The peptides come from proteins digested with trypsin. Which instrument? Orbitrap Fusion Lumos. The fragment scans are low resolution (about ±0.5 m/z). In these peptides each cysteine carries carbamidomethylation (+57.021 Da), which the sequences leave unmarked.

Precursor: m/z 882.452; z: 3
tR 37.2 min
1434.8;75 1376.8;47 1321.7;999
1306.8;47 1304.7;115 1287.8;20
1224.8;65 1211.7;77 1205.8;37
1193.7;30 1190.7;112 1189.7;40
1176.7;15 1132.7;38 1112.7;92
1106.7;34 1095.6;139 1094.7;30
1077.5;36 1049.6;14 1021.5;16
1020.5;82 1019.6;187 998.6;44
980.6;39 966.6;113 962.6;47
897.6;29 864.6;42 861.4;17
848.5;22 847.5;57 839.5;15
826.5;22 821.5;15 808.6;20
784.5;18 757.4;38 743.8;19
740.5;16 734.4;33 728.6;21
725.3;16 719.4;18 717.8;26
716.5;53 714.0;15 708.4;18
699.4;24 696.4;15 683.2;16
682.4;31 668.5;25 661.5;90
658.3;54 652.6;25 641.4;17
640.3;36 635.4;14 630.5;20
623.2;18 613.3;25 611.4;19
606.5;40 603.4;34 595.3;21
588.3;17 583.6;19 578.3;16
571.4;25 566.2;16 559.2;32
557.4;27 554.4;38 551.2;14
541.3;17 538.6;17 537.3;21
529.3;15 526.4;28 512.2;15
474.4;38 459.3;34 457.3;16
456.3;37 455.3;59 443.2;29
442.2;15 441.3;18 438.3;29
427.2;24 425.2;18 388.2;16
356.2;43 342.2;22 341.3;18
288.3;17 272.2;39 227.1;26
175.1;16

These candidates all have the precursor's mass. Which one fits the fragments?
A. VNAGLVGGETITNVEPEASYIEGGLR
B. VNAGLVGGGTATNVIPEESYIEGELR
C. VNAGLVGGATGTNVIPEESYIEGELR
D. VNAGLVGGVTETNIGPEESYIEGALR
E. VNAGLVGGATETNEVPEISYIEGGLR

Selected: B, VNAGLVGGGTATNVIPEESYIEGELR. A count of matched b and y ions gives 10 for A, 24 for B, 22 for C, 12 for D and 8 for E.

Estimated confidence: near certain, 99%
Interpreted peaks:
1321.7 y11
1095.6 y9
1304.7 y11-NH3
966.6 y8
1112.7 b13
661.5 y11^2+
1211.7 b14
1434.8 y12
1224.8 y10
455.3 b5
716.5 y6
1306.8 b15-H2O
998.6 b12
606.5 b14^2+
474.4 y4
554.4 b6
603.4 y5
1094.7 b13-H2O
1193.7 b14-H2O
438.3 b5-NH3
897.6 b11
526.4 a6
668.5 b8
699.4 y6-NH3
826.5 b10
342.2 b4
808.6 b10-H2O